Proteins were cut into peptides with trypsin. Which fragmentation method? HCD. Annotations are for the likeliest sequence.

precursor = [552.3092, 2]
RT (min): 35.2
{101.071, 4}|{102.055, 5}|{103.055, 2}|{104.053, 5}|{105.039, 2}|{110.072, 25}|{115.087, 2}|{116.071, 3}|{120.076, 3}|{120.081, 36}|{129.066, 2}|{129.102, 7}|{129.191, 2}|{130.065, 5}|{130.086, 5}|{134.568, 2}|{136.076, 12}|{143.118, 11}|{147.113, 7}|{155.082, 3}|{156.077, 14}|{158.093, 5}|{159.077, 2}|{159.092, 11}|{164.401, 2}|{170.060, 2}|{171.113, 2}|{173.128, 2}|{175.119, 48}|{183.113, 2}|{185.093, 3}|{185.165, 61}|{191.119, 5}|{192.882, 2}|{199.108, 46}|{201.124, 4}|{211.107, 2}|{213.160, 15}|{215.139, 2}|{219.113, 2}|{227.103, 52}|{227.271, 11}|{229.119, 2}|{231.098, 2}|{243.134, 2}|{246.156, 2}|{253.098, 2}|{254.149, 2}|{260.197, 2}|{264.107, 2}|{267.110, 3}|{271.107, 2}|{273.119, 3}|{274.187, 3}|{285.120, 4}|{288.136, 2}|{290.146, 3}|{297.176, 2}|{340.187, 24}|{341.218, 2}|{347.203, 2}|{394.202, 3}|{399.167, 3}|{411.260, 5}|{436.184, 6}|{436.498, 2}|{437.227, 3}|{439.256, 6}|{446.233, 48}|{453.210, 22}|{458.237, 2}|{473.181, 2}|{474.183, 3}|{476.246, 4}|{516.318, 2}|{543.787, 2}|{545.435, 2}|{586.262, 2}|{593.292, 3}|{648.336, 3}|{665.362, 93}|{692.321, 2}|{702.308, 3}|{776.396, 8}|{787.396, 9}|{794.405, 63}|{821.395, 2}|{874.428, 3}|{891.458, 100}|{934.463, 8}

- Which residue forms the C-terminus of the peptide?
  R (arginine).

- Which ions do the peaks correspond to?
  891.458 y7, 665.362 y5, 794.405 y6, 185.165 a2, 227.103 internal-PE, 446.233 y7++, 175.119 y1, 199.108 internal-PE-CO, 340.187 internal-PEL, 453.210 y3, 213.160 b2, 136.076 immonium Y, 776.396 y6-H2O, 439.256 b4, 436.184 y3-NH3, 102.055 immonium E, 411.260 a4, 158.093 y1-NH3, 273.119 y2-NH3, 874.428 y7-NH3, 437.227 y7-H2O++, 648.336 y5-NH3, 290.146 y2, 243.134 internal-EL, 215.139 internal-EL-CO

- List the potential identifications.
  #1 IVPELVYDR [0.99]

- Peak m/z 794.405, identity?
  Peak at m/z 794.405, assigned y6: the last 6 residues (ELVYDR), charge 1+.

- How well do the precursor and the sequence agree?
  The m/z should be 552.3084 in theory, so the error is +1.4 ppm.